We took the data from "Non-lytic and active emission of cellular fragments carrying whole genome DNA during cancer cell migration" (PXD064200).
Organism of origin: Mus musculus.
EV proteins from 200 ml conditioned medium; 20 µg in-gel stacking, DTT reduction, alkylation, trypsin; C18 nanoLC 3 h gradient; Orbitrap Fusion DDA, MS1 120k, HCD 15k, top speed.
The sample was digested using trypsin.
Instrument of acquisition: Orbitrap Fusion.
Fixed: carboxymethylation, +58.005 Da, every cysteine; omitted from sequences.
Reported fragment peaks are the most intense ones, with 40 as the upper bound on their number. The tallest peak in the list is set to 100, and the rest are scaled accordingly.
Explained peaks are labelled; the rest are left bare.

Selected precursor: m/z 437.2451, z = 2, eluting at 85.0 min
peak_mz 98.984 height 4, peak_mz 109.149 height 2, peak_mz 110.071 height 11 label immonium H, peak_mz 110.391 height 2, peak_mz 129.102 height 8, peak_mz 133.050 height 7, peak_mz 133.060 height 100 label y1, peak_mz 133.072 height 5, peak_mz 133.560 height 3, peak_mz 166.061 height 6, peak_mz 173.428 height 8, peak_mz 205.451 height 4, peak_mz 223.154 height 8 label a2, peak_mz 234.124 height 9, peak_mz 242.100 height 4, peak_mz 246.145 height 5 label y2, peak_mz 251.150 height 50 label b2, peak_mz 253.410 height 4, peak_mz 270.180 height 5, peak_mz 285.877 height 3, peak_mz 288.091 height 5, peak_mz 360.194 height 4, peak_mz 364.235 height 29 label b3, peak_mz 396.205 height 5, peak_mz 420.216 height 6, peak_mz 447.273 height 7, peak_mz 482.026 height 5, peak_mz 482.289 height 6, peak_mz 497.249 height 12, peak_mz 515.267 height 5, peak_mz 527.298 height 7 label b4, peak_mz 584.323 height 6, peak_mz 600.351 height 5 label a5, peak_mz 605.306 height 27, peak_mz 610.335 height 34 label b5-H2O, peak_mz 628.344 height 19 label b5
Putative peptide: IHLYTLN
Probability correct: 98%
Precursor error: +0.1 ppm; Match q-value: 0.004; Organism: Mus musculus; Precursor neutral mass: 872.476 Da; Order taken from the database: I1-H2